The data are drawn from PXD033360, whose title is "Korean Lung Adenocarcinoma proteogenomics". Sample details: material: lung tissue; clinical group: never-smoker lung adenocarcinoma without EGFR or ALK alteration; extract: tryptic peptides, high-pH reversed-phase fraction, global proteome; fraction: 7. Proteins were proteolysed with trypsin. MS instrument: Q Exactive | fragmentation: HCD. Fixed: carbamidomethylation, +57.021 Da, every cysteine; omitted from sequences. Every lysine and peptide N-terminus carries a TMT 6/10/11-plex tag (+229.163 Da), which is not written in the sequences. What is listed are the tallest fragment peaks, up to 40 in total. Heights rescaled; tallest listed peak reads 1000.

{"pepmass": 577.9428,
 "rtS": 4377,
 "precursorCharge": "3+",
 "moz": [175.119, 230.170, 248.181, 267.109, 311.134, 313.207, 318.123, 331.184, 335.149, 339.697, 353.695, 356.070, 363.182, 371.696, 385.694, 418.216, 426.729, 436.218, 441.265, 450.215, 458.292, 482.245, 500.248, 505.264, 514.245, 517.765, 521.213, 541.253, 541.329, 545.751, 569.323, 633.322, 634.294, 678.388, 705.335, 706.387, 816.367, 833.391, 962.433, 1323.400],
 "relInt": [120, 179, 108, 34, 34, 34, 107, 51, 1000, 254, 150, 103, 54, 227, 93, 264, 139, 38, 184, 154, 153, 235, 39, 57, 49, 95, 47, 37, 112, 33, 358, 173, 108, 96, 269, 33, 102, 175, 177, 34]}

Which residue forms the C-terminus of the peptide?
Arginine, i.e. R.

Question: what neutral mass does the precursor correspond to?
1730.807 Da, from (m/z − 1.00728) × 3.

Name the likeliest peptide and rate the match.
M[+15.9949]QQHEQALADCR
Assignment confidence: 99%
Other contenders: none found

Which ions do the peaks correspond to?
* 175.119 = y1
* 230.170 = whole tag
* 267.109 = internal HE
* 318.123 = y2-NH3
* 335.149 = y2
* 385.694 = b4^2
* 441.265 = b2-CH4SO
* 450.215 = b5^2
* 505.264 = b2
* 514.245 = b6^2
* 521.213 = y4
* 541.253 = b7-NH3^2
* 569.323 = b3-CH4SO
* 633.322 = b3
* 634.294 = y5
* 705.335 = y6
* 706.387 = b4-CH4SO
* 816.367 = y7-NH3
* 833.391 = y7
* 962.433 = y8

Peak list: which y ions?
y1, y2, y4, y5, y6, y7 and y8.

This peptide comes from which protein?
E3 ubiquitin-protein ligase CHIP (STUB1, Q9UNE7), residues 73 to 84.

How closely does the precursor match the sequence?
Theory gives m/z 577.9417; the error is then +2.0 ppm.